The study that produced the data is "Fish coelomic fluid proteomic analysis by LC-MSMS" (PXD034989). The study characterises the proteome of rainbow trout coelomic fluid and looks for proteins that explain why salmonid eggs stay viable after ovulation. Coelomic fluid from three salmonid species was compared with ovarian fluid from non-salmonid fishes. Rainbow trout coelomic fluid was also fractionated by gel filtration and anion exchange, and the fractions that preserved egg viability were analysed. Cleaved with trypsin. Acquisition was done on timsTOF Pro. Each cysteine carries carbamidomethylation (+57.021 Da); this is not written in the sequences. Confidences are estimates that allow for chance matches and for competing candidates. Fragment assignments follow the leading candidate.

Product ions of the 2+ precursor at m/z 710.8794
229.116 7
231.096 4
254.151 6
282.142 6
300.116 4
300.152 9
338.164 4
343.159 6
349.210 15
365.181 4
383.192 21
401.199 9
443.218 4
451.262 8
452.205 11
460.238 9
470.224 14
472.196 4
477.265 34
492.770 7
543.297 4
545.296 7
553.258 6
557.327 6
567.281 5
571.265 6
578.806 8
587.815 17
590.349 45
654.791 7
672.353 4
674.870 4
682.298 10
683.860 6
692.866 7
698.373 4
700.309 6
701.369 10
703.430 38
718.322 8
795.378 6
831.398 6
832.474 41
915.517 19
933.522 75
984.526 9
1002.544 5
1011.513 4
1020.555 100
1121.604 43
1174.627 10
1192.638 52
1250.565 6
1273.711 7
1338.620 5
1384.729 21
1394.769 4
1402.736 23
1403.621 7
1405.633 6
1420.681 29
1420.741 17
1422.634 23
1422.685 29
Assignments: 349.210 y3 +TTK, 477.265 y4 +Q, 590.349 y5 +I, 703.430 y6 +I, 832.474 y7 +E, 933.522 y8 +T, 1020.555 y9 +S, 1121.604 y10 +T, 1192.638 y11 +A, 229.116 b2 +EV, 300.152 b3 +A, 401.199 b4 +T, 718.322 b7 +STE, 831.398 b8 +I, 460.238 y4-NH3, 915.517 y8-H2O, 1002.544 y9-H2O, 1174.627 y11-H2O, 587.815 y11-H2O²⁺, 1273.711 y12-H2O, 282.142 b3-H2O, 383.192 b4-H2O, 470.224 b5-H2O, 571.265 b6-H2O, 700.309 b7-H2O, 1420.741 prec, 231.096 int. TE
Peptide: EVATSTEIIQTTK
Confidence in the match: 99%
Mods: none | Bonds covered: 9 of 12 | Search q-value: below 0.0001 | Residues the ladder does not order: E1-V2, T11-K13